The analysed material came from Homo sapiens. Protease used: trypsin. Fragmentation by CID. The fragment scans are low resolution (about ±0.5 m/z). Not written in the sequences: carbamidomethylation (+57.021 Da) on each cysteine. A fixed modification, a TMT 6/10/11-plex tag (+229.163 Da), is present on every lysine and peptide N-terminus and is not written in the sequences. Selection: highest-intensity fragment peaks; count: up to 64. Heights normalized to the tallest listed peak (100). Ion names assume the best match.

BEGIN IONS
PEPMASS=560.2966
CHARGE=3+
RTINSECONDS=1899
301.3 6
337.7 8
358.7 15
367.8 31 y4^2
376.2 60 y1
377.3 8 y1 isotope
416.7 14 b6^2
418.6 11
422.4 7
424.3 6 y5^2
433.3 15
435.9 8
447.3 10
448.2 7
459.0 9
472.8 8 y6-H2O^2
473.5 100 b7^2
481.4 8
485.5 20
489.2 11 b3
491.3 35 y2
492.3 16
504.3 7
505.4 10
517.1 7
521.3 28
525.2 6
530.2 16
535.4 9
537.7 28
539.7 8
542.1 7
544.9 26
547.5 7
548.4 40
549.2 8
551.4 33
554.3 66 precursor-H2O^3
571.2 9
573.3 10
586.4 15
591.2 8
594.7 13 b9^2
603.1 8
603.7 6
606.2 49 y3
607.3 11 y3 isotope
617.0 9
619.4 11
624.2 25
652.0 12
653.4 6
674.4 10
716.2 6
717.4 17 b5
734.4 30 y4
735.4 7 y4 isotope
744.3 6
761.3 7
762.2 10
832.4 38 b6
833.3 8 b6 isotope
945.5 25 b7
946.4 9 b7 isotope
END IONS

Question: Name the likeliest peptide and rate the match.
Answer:
- GMADIDIQDDK: 0.99